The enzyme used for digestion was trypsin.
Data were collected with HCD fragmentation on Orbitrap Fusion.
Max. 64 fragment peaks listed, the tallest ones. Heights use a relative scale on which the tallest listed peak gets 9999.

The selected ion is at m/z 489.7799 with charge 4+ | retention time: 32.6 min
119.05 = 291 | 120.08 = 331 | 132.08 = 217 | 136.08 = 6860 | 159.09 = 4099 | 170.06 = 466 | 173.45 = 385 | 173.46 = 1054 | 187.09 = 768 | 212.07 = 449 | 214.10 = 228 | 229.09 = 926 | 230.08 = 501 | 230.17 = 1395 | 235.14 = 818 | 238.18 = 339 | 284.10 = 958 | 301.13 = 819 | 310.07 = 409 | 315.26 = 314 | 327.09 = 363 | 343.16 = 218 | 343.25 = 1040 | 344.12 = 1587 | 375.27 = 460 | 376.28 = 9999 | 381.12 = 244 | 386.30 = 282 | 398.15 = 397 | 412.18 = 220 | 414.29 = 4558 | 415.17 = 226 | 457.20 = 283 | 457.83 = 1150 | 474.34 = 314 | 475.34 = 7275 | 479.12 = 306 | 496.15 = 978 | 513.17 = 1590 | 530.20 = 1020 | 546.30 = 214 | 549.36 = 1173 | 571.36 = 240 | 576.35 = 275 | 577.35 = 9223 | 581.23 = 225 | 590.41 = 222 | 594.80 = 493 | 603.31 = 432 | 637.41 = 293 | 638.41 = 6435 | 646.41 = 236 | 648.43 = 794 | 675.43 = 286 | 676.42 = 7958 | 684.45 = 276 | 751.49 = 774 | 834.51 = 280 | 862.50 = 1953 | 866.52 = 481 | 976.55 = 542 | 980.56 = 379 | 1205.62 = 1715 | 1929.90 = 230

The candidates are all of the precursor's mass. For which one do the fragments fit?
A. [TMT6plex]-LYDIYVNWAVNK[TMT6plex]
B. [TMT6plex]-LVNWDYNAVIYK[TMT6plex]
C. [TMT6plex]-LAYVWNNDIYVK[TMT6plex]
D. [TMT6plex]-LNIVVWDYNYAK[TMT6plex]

Option C. The b and y ion matches total 2 for A, 4 for B, 14 for C and 3 for D.

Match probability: 0.99
Fragment ions:
376.28,y1
577.35,b3
676.42,b4
475.34,y2
136.08,imm Y
638.41,y3
414.29,b2
159.09,imm W
862.50,b5
1205.62,b8
344.12,int. NND
230.17,whole tag
549.36,a3
343.25,b1
530.20,int. WNND
229.09,int. NN
301.13,int. WN
648.43,a4
751.49,y4
976.55,b6
230.08,int. ND
866.52,y5
980.56,y6
238.18,y2(2+)
315.26,a1
457.20,int. NNDI
386.30,a2
834.51,a5
415.17,int. WNN
343.16,int. NDI